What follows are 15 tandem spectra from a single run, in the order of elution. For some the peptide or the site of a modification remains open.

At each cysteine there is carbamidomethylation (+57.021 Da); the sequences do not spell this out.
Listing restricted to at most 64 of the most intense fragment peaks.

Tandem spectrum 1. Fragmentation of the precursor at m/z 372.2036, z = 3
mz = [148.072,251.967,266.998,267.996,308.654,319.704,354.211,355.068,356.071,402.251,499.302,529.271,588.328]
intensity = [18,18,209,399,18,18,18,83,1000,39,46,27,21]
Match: RKEDSPNLR (probable, 90%)
Chemical formula: C45H79N17O16; Monoisotopic mass: 1113.5891 Da; From protein: Glutathione S-transferase omega-1 (Gsto1, O09131); Order not fixed by the main ion series: R1-D4, N7-R9
Labelled peaks:
499.302	y4
402.251	y3
529.271	b4
308.654	b5^2

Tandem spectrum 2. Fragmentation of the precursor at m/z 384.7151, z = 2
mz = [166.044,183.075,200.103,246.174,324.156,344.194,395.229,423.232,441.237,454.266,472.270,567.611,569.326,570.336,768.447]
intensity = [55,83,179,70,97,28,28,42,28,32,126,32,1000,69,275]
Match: AQPPEVK (probable, 90%)
Chemical formula: C34H57N9O11; Monoisotopic mass: 767.4178 Da; From protein: Solute carrier family 2, facilitated glucose transporter member 9 (Slc2a9, Q3T9X0); Order not fixed by the main ion series: A1-Q2, P4-K7
Labelled peaks:
569.326	y5
200.103	b2
472.270	y4
324.156	int. PPE
183.075	b2-NH3
454.266	y4-H2O

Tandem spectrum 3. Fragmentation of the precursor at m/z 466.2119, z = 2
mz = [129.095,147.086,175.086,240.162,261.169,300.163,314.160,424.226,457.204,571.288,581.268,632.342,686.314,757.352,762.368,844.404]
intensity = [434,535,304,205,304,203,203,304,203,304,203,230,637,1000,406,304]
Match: SSADFYNK (confident, 99%)
Chemical formula: C41H58N10O15; Monoisotopic mass: 930.4083 Da; From protein: ATP-binding cassette sub-family G member 5 (Abcg5, Q99PE8); Order not fixed by the main ion series: Y6-K8
Labelled peaks:
757.352	y6
686.314	y5
424.226	y3
571.288	y4
457.204	precursor-H2O^2

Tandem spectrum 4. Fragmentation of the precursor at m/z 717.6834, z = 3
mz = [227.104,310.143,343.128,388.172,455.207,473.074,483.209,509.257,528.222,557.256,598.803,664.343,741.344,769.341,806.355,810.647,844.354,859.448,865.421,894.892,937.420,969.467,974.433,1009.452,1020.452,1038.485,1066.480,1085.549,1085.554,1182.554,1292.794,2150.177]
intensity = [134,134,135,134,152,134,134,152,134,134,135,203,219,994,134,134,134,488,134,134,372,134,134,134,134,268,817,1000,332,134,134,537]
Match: RGEEPAEPAEPEPTEAWKK (possible, 60%)
Labelled peaks:
769.341	b7
1066.480	b10
859.448	y7
937.420	b9
1085.554	y9
741.344	a7
598.803	y10-H2O^2
969.467	y17^2

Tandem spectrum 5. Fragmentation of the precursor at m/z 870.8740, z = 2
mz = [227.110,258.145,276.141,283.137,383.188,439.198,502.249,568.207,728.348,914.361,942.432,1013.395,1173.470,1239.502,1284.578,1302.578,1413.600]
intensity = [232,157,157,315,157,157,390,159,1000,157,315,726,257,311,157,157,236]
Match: YFQEACDVPEPEEK (probable, 90%)
Chemical formula: C76H109N17O28S; Monoisotopic mass: 1739.7349 Da; From protein: Ras GTPase-activating-like protein IQGAP2 (Iqgap2, Q3UQ44); Order not fixed by the main ion series: Y1-Q3, E4-C6, D7-V8, P9-E10, P11-K14
Labelled peaks:
728.348	y6
1013.395	b8
502.249	y4
942.432	y8
1239.502	b10
1413.600	y12-NH3
258.145	y2-H2O
439.198	b3

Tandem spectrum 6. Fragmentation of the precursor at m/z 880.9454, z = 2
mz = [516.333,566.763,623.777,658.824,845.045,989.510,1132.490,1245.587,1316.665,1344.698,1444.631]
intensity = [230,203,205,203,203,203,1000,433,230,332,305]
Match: LGREEATMEDIVQAAK (possible, 60%)
Labelled peaks:
1132.490	b10
1245.587	b11

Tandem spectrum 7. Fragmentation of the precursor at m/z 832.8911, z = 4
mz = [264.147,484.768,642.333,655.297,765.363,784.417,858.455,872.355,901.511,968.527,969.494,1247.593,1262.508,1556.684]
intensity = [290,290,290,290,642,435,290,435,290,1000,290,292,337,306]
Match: LQQICRDSEDEEAWIQETEPSAASTHLGK (possible, 60%)
Labelled peaks:
968.527	y10
784.417	y8
872.355	b14-NH3^2
1556.684	b13-H2O
484.768	y10^2

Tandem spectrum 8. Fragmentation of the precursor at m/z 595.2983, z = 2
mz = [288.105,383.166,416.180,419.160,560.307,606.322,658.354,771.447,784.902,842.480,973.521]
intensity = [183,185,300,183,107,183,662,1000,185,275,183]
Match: DTMALASDLPR (probable, 90%)
Chemical formula: C49H84N14O18S; Monoisotopic mass: 1188.5809 Da; From protein: Stabilin-2 (Stab2, Q8R4U0); Order not fixed by the main ion series: D1-T2, A6-R11
Labelled peaks:
771.447	y7
658.354	y6
842.480	y8
419.160	b4
973.521	y9

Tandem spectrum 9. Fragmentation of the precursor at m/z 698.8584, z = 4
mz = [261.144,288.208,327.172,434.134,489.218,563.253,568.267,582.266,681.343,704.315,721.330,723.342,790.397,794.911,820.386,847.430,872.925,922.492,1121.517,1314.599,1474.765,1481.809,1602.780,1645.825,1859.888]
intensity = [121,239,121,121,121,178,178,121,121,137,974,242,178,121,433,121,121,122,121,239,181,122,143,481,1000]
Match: CPKPVIAAIHGGCIGGGVDLVSACDIR (probable, 90%)
Chemical formula: C118H198N36O36S3; Monoisotopic mass: 2791.3932 Da; From protein: Delta(3,5)-Delta(2,4)-dienoyl-CoA isomerase, mitochondrial (Ech1, O35459); Order not fixed by the main ion series: C1-C13, V18-L20, S22-A23, C24-D25, I26-R27
Labelled peaks:
721.330	y6
1645.825	b17
820.386	y7
288.208	y2
1474.765	b14
563.253	y4
704.315	y6-NH3
434.134	int. SACD
681.343	b13^2
794.911	b16^2

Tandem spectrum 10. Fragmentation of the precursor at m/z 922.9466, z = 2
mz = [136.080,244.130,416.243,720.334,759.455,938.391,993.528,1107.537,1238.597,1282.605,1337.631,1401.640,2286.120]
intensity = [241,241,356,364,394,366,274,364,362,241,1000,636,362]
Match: SLSGVYMNSM(ox)LTQIER (possible, 60%)
Labelled peaks:
1401.640	y11
720.334	b7-H2O
1107.537	y9
1238.597	y10
244.130	int. SGV
1282.605	b12-H2O

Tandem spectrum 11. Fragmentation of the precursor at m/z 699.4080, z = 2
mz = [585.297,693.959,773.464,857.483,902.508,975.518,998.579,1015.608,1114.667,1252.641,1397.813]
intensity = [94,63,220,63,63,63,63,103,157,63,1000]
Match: (ac)-AAVVLENGVLSRK (probable, 90%)
Chemical formula: C61H108N18O19; Monoisotopic mass: 1396.8038 Da; From protein: Phenylalanine-4-hydroxylase (Pah, P16331); Order not fixed by the main ion series: A1-V3, N7-K13
Labelled peaks:
1397.813	precursor
773.464	y7
1114.667	y10
1015.608	y9
902.508	y8
998.579	y9-NH3

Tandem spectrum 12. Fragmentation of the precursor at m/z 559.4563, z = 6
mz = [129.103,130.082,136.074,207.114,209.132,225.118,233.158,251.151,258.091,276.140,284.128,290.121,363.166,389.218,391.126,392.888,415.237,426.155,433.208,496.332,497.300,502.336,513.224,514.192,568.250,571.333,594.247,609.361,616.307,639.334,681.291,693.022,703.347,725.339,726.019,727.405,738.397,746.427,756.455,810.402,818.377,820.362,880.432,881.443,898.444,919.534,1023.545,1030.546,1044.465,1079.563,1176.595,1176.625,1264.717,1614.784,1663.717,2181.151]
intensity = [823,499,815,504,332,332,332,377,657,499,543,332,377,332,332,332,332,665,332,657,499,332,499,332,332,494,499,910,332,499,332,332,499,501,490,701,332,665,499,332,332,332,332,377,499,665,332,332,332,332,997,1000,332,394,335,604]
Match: CQHSVLGDFKPYKPGQAYVPCYFIHVLK (probable, 90%)
Chemical formula: C157H231N39O39S2; Monoisotopic mass: 3350.6733 Da; From protein: Glycine N-methyltransferase (Gnmt, Q9QXF8); Order not fixed by the main ion series: C1-H3, S4-L6, G7-F9, K10-V19, Y22-I24, H25-K28
Labelled peaks:
1176.625	y9
129.103	y1-H2O
136.074	imm. Y
426.155	b3
919.534	y7
496.332	y4
725.339	b6
594.247	b5-H2O
726.019	b19^3
363.166	int. QAY
389.218	int. KPY
433.208	int. LGDF
616.307	int. PGQAYV
1044.465	b9
1079.563	y8

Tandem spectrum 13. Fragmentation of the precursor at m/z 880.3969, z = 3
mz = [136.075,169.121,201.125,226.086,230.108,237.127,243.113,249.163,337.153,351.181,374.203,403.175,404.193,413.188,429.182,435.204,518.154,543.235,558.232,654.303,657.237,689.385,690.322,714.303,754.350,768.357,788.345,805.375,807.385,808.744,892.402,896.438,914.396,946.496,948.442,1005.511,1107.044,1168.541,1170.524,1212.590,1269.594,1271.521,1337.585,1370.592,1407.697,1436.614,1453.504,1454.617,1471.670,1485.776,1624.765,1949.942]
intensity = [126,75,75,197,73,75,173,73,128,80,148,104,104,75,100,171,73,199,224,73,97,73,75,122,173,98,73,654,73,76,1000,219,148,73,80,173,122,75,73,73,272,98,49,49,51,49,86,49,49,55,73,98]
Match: NQWEPVCGENGVTYISPCLAGCK (confident, 99%)
Chemical formula: C112H171N31O37S3; Monoisotopic mass: 2638.1614 Da; From protein: Solute carrier organic anion transporter family member 1B2 (Slco1b2, Q9JJL3); Order not fixed by the main ion series: N1-Q2, P5-V6, G8-G11, Y14-I15, P17-L19, A20-K23
Labelled peaks:
892.402	y8
805.375	y7
1269.594	y11
558.232	b4
226.086	b2-NH3
243.113	b2
754.350	b6
435.204	y4
914.396	b7
136.075	imm. Y
429.182	b3
1271.521	b11
201.125	int. VT
1168.541	y10
788.345	y7-NH3
1407.697	y13-H2O
1370.592	b12
1454.617	b13-NH3

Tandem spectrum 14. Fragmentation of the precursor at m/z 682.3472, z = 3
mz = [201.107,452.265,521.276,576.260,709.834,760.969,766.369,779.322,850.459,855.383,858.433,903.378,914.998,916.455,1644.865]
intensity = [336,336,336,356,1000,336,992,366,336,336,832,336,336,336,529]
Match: ESLALIAEQGLENCWRR (possible, 60%)
Labelled peaks:
709.834	y11^2
766.369	y12^2
858.433	y14^2
903.378	y6-NH3

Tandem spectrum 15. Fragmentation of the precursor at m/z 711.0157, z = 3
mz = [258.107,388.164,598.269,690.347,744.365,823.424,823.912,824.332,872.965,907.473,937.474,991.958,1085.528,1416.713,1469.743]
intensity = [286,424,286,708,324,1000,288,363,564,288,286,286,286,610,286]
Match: EQEVSAAWQALLDACAGRR (probable, 90%)
Chemical formula: C89H143N29O30S; Monoisotopic mass: 2130.0276 Da; From protein: Spectrin beta chain, erythrocytic (Sptb, P15508); Order not fixed by the main ion series: E1-Q2, S5-A7, W8-D13, A14-R19
Labelled peaks:
823.424	y15^2
690.347	y6
1416.713	y12
872.965	y16^2
258.107	b2
937.474	y17^2
1469.743	y13-H2O

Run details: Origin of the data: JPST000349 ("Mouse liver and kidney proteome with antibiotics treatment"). The biological source of the sample is Mus musculus. The study asks how dysbiosis (altered gut flora, for example after antibiotic treatment) changes protein levels in mouse liver and kidney, focusing on drug-metabolizing enzymes and transporters relevant to pharmacokinetics. Experimental condition: material: liver. Protein cleavage by trypsin. The measurements were made on TripleTOF 5600.